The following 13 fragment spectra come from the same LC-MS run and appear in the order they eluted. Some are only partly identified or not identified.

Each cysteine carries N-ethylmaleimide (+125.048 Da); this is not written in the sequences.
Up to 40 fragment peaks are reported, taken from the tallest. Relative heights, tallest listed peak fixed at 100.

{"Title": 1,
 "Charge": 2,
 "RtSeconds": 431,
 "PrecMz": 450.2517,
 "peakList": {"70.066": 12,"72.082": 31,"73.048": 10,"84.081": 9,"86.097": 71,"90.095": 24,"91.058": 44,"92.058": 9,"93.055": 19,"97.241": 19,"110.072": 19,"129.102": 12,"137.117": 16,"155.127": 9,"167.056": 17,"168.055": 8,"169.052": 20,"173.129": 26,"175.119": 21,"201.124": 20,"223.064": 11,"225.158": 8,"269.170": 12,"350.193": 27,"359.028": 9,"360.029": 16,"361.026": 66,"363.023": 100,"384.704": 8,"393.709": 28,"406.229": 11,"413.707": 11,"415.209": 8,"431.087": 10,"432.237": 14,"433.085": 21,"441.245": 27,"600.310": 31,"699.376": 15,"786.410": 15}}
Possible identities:
1. LSVGHHNK[Label:13C(6)15N(2)], high
Measured neutral mass: 898.489 Da
Fragment ions: y1 = 155.127 | y2 = 269.170 | y3 = 406.229 | y5 = 600.310 | y6 = 699.376 | y6^2 = 350.193 | y7 = 786.410 | y7^2 = 393.709 | b2 = 201.124 | y1-H2O = 137.117 | y7-H2O^2 = 384.704 | a2 = 173.129 | parent-H2O^2 = 441.245 | imm(V) = 72.082 | imm(L/I) = 86.097 | imm(H) = 110.072

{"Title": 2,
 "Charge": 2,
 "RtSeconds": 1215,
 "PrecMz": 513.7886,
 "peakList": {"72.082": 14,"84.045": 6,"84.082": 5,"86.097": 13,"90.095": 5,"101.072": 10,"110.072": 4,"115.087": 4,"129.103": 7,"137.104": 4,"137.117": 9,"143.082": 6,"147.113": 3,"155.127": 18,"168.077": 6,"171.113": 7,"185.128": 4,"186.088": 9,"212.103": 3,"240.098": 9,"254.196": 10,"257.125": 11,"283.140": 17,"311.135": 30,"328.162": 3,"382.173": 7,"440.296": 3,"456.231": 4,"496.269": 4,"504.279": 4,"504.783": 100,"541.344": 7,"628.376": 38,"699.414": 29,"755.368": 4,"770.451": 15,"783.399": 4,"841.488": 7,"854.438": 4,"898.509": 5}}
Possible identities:
1. QGAAASTSVVK[Label:13C(6)15N(2)], high
Measured neutral mass: 1025.563 Da
Fragment ions: y1 = 155.127 | y2 = 254.196 | y4 = 440.296 | y5 = 541.344 | y6 = 628.376 | y7 = 699.414 | y8 = 770.451 | y9 = 841.488 | y10 = 898.509 | b2 = 186.088 | b3 = 257.125 | b4 = 328.162 | y1-H2O = 137.117 | b2-H2O = 168.077 | b3-NH3 = 240.098 | b4-NH3 = 311.135 | b5-NH3 = 382.173 | b9-H2O = 755.368 | b10-H2O = 854.438 | a1 = 101.072 | parent-H2O^2 = 504.783 | int. AA-CO = 115.087 | int. AA = 143.082 | imm(V) = 72.082 | imm(Q-NH3) = 84.045

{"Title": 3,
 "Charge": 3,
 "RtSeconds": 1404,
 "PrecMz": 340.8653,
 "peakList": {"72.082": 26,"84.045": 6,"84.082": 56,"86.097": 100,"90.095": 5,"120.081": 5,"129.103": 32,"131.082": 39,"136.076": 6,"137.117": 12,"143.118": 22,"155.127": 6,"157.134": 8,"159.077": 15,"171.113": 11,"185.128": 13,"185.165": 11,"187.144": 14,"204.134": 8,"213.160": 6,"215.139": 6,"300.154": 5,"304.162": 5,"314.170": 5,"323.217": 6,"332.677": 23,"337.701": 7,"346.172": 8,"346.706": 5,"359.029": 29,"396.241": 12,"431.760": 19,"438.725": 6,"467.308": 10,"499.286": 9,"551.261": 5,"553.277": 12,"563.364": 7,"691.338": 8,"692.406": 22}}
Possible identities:
1. AVASEEIK[Label:13C(6)15N(2)]R[Label:13C(6)15N(4)], very low
Measured neutral mass: 1019.574 Da
Fragment ions: y1 = 185.128 | y4 = 563.364 | y5 = 692.406 | y5^2 = 346.706 | b2 = 171.113 | y5-H2O^2 = 337.701 | a2 = 143.118 | imm(V) = 72.082 | imm(E-H2O) = 84.045 | imm(L/I) = 86.097

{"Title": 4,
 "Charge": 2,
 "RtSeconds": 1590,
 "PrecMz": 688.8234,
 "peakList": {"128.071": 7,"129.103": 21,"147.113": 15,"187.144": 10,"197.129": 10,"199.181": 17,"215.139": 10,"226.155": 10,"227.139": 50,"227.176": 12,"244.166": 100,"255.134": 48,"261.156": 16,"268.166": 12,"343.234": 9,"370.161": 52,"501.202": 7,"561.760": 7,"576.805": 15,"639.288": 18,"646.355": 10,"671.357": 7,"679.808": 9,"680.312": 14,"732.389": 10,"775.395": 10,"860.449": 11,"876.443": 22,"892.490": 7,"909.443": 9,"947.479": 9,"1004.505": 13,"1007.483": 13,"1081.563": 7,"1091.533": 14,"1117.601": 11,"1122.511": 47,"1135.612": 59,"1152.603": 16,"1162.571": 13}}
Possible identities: unidentified
Measured neutral mass: 1375.632 Da

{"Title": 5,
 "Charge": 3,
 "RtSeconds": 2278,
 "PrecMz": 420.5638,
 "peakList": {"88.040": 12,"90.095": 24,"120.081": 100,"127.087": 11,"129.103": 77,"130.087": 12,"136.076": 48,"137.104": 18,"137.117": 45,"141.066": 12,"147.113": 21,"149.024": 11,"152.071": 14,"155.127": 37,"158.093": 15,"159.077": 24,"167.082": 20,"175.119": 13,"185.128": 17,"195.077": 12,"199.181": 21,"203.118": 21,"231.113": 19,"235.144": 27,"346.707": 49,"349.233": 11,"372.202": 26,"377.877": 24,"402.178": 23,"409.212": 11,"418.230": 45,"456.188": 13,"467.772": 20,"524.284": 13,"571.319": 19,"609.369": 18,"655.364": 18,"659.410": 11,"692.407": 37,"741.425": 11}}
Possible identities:
1. [Delta:H(2)C(2)]-QGNFQIKPSSK, very low
Measured neutral mass: 1258.670 Da
Fragment ions: y1 = 147.113 | y4 = 418.230 | y6 = 659.410 | y8^2 = 467.772 | y1-H2O = 129.103 | y1-NH3 = 130.087 | b2-NH3 = 195.077 | b4-NH3 = 456.188 | a1 = 127.087 | imm(F) = 120.081

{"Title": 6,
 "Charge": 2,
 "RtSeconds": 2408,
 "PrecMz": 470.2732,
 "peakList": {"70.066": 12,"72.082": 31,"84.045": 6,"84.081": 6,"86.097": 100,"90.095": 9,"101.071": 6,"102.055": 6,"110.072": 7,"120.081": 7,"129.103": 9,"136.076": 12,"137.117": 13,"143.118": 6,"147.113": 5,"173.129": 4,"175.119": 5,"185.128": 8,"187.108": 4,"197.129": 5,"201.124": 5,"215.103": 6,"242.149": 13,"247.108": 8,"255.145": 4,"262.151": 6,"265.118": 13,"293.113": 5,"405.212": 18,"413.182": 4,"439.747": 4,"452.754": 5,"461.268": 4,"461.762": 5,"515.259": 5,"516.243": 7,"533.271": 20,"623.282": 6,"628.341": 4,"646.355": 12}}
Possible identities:
1. [Acetyl]-RLIENPR, low
Measured neutral mass: 938.532 Da
Fragment ions: y1 = 175.119 | y4 = 515.259 | y5 = 628.341 | y2-NH3 = 255.145 | parent-H2O^2 = 461.268 | parent-NH3^2 = 461.762 | imm(P) = 70.066 | imm(E-H2O) = 84.045 | imm(L/I) = 86.097 | imm(E) = 102.055

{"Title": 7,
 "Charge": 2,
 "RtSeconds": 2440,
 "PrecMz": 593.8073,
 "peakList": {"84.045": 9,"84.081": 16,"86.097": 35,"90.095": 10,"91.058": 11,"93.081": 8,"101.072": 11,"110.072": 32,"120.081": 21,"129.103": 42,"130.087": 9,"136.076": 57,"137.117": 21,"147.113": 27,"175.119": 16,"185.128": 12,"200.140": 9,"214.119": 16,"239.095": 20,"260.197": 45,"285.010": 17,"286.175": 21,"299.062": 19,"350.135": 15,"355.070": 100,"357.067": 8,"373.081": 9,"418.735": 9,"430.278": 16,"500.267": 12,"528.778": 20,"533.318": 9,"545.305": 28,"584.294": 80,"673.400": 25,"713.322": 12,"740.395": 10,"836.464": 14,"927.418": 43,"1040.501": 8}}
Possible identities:
1. EGYYKDLAAR selected as M+1, fairly high
Measured neutral mass: 1185.600 Da (M+1 peak)
Fragment ions: y1 = 175.119 | y4 = 430.278 | y5 = 545.305 | y6 = 673.400 | y7 = 836.464 | y7^2 = 418.735 | y8^2 = 500.267 | y9^2 = 528.778 | b3 = 350.135 | parent-H2O^2 = 584.294 | imm(E-H2O) = 84.045 | imm(K-NH3) = 84.081 | imm(L/I) = 86.097 | imm(Y) = 136.076

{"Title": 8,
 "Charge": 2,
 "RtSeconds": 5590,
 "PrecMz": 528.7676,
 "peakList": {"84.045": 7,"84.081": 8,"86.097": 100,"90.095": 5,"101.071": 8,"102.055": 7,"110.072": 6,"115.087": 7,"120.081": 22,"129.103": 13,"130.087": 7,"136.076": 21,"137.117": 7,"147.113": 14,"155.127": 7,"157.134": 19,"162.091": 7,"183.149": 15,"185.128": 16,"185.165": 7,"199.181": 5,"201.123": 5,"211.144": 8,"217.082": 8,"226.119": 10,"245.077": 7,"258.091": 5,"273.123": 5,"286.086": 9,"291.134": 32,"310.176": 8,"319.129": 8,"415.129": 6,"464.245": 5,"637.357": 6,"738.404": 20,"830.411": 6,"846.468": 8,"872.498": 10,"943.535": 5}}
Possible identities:
1. [Delta:H(2)C(2)]-EYTLDVYK, medium
Measured neutral mass: 1055.521 Da
Fragment ions: y1 = 147.113 | y2 = 310.176 | y5 = 637.357 | y6 = 738.404 | b2 = 319.129 | y1-H2O = 129.103 | y1-NH3 = 130.087 | a2 = 291.134 | imm(E-H2O) = 84.045 | imm(K-NH3) = 84.081 | imm(L/I) = 86.097 | imm(E) = 102.055 | imm(Y) = 136.076

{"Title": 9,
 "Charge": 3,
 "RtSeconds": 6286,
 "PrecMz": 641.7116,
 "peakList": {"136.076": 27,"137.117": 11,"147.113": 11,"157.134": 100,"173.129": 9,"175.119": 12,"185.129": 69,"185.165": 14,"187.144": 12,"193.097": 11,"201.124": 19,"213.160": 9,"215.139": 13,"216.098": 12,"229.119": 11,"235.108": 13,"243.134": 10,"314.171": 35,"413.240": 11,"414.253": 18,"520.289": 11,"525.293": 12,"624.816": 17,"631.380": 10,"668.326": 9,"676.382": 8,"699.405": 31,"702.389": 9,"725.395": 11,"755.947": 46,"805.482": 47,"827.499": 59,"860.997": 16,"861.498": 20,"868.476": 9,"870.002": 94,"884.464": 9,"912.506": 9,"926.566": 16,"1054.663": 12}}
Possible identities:
1. ALEVLDQ[Deamidated]VKVPVEINKK, fairly high
Measured neutral mass: 1922.113 Da
Fragment ions: y1 = 147.113 | y5 = 631.380 | y7 = 827.499 | y7^2 = 414.253 | y8 = 926.566 | y9 = 1054.663 | y12^2 = 699.405 | y13^2 = 755.947 | y14^2 = 805.482 | y15^2 = 870.002 | b2 = 185.129 | b3 = 314.171 | b4 = 413.240 | y15-H2O^2 = 860.997 | b13-H2O^2 = 702.389 | a2 = 157.134 | int. VL-CO = 185.165 | int. EV-CO = 201.124 | int. VL = 213.160 | int. LE-CO = 215.139 | int. EV = 229.119 | int. LE = 243.134 | y15-H2O^2 M+1 = 861.498

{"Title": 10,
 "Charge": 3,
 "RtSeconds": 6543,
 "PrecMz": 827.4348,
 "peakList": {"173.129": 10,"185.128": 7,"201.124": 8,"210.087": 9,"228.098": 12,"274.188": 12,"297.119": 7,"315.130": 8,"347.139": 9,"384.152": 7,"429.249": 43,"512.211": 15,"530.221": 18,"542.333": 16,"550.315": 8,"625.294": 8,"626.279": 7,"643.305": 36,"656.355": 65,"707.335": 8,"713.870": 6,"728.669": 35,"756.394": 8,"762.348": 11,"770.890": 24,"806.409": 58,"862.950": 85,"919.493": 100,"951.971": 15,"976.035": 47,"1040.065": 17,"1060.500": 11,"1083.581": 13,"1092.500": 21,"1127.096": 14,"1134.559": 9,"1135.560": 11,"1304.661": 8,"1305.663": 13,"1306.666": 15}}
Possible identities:
1. [Acetyl]-ANSSQIILANDPDADRLAVAEVR, fairly high
Measured neutral mass: 2479.283 Da
Fragment ions: y2 = 274.188 | y10^2 = 550.315 | y12^2 = 656.355 | y13^2 = 713.870 | y14^2 = 770.890 | y15^2 = 806.409 | y16^2 = 862.950 | y17^2 = 919.493 | y18^2 = 976.035 | y19^2 = 1040.065 | y20^2 = 1083.581 | y21^2 = 1127.096 | b2 = 228.098 | b3 = 315.130 | b5 = 530.221 | b6 = 643.305 | b7 = 756.394 | b2-H2O = 210.087 | b3-H2O = 297.119 | b4-H2O = 384.152 | b5-H2O = 512.211 | b6-H2O = 625.294 | b6-NH3 = 626.279 | int. LA = 185.128

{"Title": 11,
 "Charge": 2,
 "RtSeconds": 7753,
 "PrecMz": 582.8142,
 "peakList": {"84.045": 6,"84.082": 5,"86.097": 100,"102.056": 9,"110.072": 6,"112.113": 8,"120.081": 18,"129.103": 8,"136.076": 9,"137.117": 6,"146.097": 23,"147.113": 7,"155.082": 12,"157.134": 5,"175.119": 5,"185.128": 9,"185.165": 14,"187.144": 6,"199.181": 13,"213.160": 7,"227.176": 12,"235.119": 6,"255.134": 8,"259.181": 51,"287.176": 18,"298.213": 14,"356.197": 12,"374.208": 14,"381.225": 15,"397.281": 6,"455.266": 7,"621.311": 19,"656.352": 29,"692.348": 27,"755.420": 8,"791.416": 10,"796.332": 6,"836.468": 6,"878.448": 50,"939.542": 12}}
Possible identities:
1. [Delta:H(2)C(2)]-IFSVAGFQNR, medium
Measured neutral mass: 1163.614 Da
Fragment ions: y1 = 175.119 | y5 = 621.311 | y6 = 692.348 | y7 = 791.416 | y8 = 878.448 | b2 = 287.176 | b3 = 374.208 | b3-H2O = 356.197 | b4-H2O = 455.266 | a1 = 112.113 | a2 = 259.181 | imm(Q-NH3) = 84.045 | imm(L/I) = 86.097 | imm(F) = 120.081

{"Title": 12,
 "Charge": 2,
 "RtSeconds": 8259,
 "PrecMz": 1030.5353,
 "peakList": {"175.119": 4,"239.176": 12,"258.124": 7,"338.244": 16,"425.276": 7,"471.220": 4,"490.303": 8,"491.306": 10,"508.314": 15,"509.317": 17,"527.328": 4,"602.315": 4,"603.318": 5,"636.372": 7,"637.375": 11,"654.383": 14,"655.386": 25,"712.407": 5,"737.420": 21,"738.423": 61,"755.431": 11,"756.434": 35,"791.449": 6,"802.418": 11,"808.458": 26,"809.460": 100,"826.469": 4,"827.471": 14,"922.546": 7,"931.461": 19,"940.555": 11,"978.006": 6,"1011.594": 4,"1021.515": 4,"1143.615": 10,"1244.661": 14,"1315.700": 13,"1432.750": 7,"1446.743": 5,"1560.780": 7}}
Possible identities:
1. WALQNMATLVEGSNQQIR selected as M+1, fairly high
Measured neutral mass: 2059.056 Da (M+1 peak)
Fragment ions: y1 = 175.119 | y7 = 802.418 | y8 = 931.461 | y10 = 1143.615 | y11 = 1244.661 | y12 = 1315.700 | y13 = 1446.743 | y14 = 1560.780 | b2 = 258.124 | parent-NH3^2 = 1021.515

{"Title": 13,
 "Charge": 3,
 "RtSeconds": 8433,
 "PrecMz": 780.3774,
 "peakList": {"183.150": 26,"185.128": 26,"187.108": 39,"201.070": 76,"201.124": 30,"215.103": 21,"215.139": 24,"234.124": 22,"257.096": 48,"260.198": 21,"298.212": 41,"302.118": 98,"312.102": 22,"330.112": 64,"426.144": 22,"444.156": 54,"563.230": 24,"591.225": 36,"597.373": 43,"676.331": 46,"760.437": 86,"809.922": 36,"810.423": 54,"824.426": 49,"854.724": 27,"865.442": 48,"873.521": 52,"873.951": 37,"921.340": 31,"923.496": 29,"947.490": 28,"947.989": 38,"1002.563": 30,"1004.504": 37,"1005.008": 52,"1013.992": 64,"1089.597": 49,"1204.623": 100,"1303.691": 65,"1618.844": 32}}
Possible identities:
1. CTNFQSDIVDSEIYSHLLK selected as M+2, high
Measured neutral mass: 2338.110 Da (M+2 peak)
Fragment ions: y2 = 260.198 | y5 = 597.373 | y6 = 760.437 | y7 = 873.521 | y8 = 1002.563 | y9 = 1089.597 | y10 = 1204.623 | y11 = 1303.691 | y14 = 1618.844 | y14^2 = 809.922 | y15^2 = 873.951 | y16^2 = 947.490 | y17^2 = 1004.504 | b2 = 330.112 | b3 = 444.156 | b4 = 591.225 | b7 = 921.340 | y15-NH3^2 = 865.442 | b2-H2O = 312.102 | b3-H2O = 426.144 | a1 = 201.070 | a2 = 302.118 | a4 = 563.230 | int. VD-CO = 187.108 | int. VD = 215.103 | y14^2 M+1 = 810.423 | y16^2 M+1 = 947.989 | y17^2 M+1 = 1005.008

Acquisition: The sample comes from Drosophila melanogaster. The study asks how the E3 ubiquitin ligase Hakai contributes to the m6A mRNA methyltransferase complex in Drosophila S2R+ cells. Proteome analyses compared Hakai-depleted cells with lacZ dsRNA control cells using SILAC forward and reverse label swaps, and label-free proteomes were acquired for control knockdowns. Recorded for this sample: strain: S2R+; material: cells; silac mix: Hakai knockdown (heavy) vs lacZ control knockdown (light), forward. The proteins were cleaved with trypsin. Measured on Q Exactive Plus (HCD).